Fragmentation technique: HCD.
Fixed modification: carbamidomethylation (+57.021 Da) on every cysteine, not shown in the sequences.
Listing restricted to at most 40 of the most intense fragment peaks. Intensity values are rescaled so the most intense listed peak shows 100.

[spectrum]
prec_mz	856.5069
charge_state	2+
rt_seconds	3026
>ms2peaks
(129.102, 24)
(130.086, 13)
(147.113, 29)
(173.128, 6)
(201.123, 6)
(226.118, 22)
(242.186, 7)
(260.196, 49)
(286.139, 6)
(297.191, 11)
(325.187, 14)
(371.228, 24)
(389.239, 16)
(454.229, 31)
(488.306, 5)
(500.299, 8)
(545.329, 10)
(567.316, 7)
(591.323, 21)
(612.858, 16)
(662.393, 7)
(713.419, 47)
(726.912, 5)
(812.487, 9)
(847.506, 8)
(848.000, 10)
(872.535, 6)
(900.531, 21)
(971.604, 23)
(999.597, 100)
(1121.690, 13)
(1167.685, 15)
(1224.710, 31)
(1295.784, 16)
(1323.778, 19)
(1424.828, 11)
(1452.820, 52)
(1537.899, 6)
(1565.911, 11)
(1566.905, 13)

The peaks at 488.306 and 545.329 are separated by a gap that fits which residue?
Taking the difference yields 57.023, in agreement with glycine (G), residue mass 57.021.

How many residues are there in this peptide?
A total of 16 residues.

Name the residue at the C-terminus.
Lysine, K.

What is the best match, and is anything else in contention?
#1 SLSFRPIVVPAGVELK - 99%

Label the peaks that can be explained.
  129.102 y1-H2O
  130.086 y1-NH3
  147.113 y1
  173.128 a2
  201.123 b2
  226.118 internal-PAG
  242.186 y2-H2O
  260.196 y2
  286.139 internal-GVE
  325.187 internal-VPAG
  371.228 y3-H2O
  389.239 y3
  454.229 internal-PAGVE
  488.306 y4
  500.299 b9++
  545.329 y5
  567.316 internal-PAGVEL
  591.323 b5
  612.858 b12++
  662.393 b13++
  713.419 y7
  726.912 b14++
  812.487 y8
  847.506 precursor-H2O++
  848.000 precursor-NH3++
  872.535 a8
  900.531 b8
  971.604 a9
  999.597 b9
  1121.690 y11
  1167.685 b11
  1224.710 b12
  1295.784 a13
  1323.778 b13
  1424.828 a14
  1452.820 b14
  1537.899 a15
  1565.911 b15
  1566.905 b15 13C